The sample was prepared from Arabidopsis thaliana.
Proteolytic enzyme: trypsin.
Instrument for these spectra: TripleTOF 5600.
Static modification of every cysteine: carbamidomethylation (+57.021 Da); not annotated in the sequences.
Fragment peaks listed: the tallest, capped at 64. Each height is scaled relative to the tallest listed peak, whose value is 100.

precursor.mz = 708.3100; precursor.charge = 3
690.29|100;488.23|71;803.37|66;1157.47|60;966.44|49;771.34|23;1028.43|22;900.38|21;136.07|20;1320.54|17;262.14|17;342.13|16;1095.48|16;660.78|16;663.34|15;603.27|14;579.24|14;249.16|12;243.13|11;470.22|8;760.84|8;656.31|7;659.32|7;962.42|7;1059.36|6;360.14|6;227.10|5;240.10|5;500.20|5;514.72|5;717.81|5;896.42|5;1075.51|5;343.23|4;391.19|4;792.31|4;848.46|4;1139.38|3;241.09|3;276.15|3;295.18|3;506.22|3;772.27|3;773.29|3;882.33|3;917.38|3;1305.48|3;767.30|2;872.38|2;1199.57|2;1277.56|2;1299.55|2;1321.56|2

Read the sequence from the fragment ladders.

The precursor at m/z 708.3100 with charge 3+ has a neutral mass of 2121.908 Da.

The y-ion series, read from the C-terminus, with a start of 19.018 (water plus a proton):
y2 262.14: +243.12 = possibly D + K, or R + S (order not shown)
y3 391.19: +129.05 = E
y4 488.23: +97.04 = P
y5 603.27: +115.04 = D
y6 690.29: +87.02 = S
y7 803.37: +113.08 = L/I
y8 966.44: +163.07 = Y
y9 1095.48: +129.04 = E
MH+ - last y ion: 1027.44 = an unread stretch

From a start of one proton (1.007), the b ions read from the N-terminal end:
b 470.22: +469.21 = an unread stretch
b 656.31: +186.09 = W
b 771.34: +115.03 = D
b 900.38: +129.04 = E
b 1028.43: +128.05 = Q
b 1157.47: +129.04 = E
b 1320.54: +163.07 = Y

These singly charged ions give only part of the sequence: [gap 469.21]WDEQEYLSDPE[gap 243.12]. L stands for leucine or isoleucine, which have the same mass.

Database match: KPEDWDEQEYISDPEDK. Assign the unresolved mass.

469.21: KPED, 469.217 by calculation
243.12: DK, 243.122 by calculation
Total: 2121.901 Da calculated, 2121.908 Da from the precursor.

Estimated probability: 0.99
Labelled peaks: 136.07 (imm(Y)); 227.10 (b4-NH3^2); 262.14 (y2); 342.13 (int(PED)); 391.19 (y3); 470.22 (b4); 488.23 (y4); 506.22 (b8-NH3^2); 514.72 (b8^2); 579.24 (b9^2); 603.27 (y5); 656.31 (b5); 660.78 (b10^2); 690.29 (y6); 760.84 (b12^2); 771.34 (b6); 803.37 (y7); 872.38 (a7); 900.38 (b7); 966.44 (y8); 1028.43 (b8); 1095.48 (y9); 1157.47 (b9); 1320.54 (b10)